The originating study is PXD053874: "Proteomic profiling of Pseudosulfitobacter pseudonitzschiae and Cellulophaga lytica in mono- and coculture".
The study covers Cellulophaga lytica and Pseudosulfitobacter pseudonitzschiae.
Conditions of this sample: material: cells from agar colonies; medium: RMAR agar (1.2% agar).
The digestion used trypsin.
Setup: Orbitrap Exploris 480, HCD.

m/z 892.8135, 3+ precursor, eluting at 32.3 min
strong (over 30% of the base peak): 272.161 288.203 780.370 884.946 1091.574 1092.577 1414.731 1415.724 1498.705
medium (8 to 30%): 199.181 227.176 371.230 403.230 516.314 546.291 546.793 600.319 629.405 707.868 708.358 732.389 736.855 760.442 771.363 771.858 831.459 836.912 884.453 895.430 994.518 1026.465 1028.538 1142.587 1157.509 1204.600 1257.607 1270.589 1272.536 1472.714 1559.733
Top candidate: AKIELSSSAQTEINLPYVTATASGPK
Estimated confidence: 60%
Neutral mass: 2675.419 Da
Peak assignments: y11+i at 1092.577 | y11 at 1091.574 | y8 at 732.389 | y11^2+i at 546.793 | y11^2 at 546.291 | y9 at 831.459 | y10 at 994.518
Another precursor seems to contribute: IISGGTDNHMMLIDLR (2+), giving b2 at 227.176 | y2 at 288.203 | b4 at 371.230 | y3 at 403.230 | y4 at 516.314 | y6 at 760.442 | b9 at 895.430 | b10 at 1026.465 | y8 at 1028.538 | y9 at 1142.587 | b11 at 1157.509 | y10 at 1257.607 | b12 at 1270.589 | b14 at 1498.705 | y14 at 1559.733